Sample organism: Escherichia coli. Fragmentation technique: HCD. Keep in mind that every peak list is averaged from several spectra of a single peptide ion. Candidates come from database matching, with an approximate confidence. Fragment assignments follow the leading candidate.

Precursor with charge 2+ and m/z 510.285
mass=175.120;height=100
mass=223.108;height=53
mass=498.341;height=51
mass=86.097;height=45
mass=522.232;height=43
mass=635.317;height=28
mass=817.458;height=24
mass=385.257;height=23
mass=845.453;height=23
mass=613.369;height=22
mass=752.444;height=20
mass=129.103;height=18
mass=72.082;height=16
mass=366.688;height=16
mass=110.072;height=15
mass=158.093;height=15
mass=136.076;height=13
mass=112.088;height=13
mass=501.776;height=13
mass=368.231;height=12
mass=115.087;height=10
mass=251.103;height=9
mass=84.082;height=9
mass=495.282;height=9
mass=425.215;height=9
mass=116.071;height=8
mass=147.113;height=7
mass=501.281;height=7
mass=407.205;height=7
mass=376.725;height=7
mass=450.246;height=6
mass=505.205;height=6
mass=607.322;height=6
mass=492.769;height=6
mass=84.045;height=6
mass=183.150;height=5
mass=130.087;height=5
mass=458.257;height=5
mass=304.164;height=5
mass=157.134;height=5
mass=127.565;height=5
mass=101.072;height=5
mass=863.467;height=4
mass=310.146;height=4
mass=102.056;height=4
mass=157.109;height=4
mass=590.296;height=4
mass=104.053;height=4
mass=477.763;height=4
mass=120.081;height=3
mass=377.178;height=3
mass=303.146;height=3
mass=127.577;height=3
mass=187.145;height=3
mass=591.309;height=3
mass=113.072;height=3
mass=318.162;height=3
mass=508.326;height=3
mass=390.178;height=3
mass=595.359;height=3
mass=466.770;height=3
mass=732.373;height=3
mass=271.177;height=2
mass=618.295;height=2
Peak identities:
86.10: L/I immonium
112.09: R-NH3 immonium
136.08: Y immonium
157.11: y1-H2O
158.09: y1-NH3
175.12: y1
223.11: a2
251.10: b2
271.18: y2-NH3
318.16: b5++
366.69: b6++
368.23: y3-NH3
376.73: y6-NH3++
385.26: y3
390.18: b3-NH3
407.21: b3
458.26: y7-NH3++
466.77: y7++
498.34: y4
501.28: precursor-H2O++
501.78: precursor-NH3++
505.21: b4-NH3
522.23: b4
595.36: y5-H2O
607.32: a5
613.37: y5
618.30: b5-NH3
635.32: b5
732.37: b6
752.44: y6-NH3
817.46: a7
845.45: b7
Candidates:
- SYRDLPLR: confident, 99%
Modifications: none
Elemental formula: C45H74N14O13
Intensity explained: 75%
Bond coverage: 7 of 7
Protein match: Threonine--tRNA ligase (thrS, P0A8M3)
Location: 347-354
Species: Escherichia coli
Order not fixed by the main ion series: none